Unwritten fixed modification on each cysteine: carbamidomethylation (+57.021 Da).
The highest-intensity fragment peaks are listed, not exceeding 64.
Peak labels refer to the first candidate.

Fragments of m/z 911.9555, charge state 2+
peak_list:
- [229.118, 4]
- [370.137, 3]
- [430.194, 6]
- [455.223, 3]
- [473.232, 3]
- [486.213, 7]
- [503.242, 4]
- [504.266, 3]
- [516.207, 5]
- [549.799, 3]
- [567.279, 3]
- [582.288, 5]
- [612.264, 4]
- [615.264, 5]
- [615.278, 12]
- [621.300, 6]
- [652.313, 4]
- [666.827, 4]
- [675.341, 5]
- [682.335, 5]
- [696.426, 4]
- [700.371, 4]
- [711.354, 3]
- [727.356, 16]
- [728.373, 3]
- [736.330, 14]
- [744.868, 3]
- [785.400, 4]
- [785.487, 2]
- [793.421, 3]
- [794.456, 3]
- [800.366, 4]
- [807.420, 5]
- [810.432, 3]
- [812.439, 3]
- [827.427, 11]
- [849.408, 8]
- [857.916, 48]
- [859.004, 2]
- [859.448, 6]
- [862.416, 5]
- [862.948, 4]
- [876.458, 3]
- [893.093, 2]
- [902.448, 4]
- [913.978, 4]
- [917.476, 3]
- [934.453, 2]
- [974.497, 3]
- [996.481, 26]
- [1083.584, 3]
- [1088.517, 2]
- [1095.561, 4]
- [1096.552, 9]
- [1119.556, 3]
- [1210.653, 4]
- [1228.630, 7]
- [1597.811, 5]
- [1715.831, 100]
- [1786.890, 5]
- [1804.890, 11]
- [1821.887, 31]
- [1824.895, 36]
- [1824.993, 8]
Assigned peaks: b4 (430.194), b6 (615.278), y4 (621.300), y5 (736.330), b8 (827.427), y6 (849.408), y14(2+) (862.416), b9 (974.497), y7 (996.481), y8 (1095.561)
Interpretation: VQSDGQIVFIDDW[Dioxidation]IR [85%]
PTMs: dioxidation on W13 | Molecular formula: C81H123N21O27 | Mass error: +3.7 ppm | Matched intensity: 18% | Cleavages seen: 8 of 14 | Source protein: ATP-dependent RNA helicase A (Dhx9, O70133) | Residues: 1077-1091 | Observed mass: 1821.896 Da | Order not shown by the fragments: Q2-D4, G5-Q6, D12-R15

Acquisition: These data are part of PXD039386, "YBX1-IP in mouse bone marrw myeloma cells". The sample analysed here came from Mus musculus. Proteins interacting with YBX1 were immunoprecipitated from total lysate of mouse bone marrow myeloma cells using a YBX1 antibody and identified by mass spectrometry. Conditions of this sample: material: bone marrow myeloma cells; treatment: immunoprecipitation with anti-YBX1 antibody; extract: YBX1 immunoprecipitate, in-gel trypsin digest. Digestion of the proteins employed trypsin. The measurements used Q Exactive HF as the mass spectrometer and CID for fragmentation.